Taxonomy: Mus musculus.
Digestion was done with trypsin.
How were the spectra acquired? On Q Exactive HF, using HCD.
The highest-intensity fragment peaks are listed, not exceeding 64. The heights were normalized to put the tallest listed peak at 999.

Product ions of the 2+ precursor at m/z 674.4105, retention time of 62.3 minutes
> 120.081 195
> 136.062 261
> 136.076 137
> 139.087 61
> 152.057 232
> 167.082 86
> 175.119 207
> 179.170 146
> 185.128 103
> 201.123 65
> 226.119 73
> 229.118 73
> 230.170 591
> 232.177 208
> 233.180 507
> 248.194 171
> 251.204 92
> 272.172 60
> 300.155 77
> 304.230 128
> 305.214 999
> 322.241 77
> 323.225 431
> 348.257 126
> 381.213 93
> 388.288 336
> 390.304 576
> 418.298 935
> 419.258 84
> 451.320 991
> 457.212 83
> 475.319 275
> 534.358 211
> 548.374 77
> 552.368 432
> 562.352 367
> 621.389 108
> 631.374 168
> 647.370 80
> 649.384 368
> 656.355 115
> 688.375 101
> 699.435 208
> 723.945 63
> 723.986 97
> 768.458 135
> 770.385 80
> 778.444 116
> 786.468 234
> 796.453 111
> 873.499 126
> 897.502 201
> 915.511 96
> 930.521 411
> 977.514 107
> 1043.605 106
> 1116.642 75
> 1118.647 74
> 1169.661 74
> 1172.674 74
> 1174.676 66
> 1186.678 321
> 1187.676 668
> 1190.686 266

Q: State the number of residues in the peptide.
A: A total of 7 residues.

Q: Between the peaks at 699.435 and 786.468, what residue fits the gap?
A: The spacing comes out at 87.033. That corresponds to serine (S), residue mass 87.032.

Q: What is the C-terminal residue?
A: Residue: lysine (K).

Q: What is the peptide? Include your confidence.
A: [+304.2071]-LGSSFTK[+304.2071] (0.99)

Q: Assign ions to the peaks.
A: 120.081 [Imm-F], 305.214 [tag ion], 390.304 [a1], 418.298 [b1], 451.320 [y1], 475.319 [b2], 534.358 [a3], 552.368 [y2], 562.352 [b3], 621.389 [a4], 631.374 [b4-H2O], 649.384 [b4], 699.435 [y3], 768.458 [y4-H2O], 778.444 [b5-H2O], 786.468 [y4], 796.453 [b5], 873.499 [y5], 897.502 [b6], 930.521 [y6]

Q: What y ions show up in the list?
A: y1, y2, y3, y4, y5 and y6.

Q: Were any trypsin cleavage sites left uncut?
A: Missed cleavages: none.

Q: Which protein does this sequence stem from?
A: UTP--glucose-1-phosphate uridylyltransferase (Ugp2, Q91ZJ5), residues 432 to 438.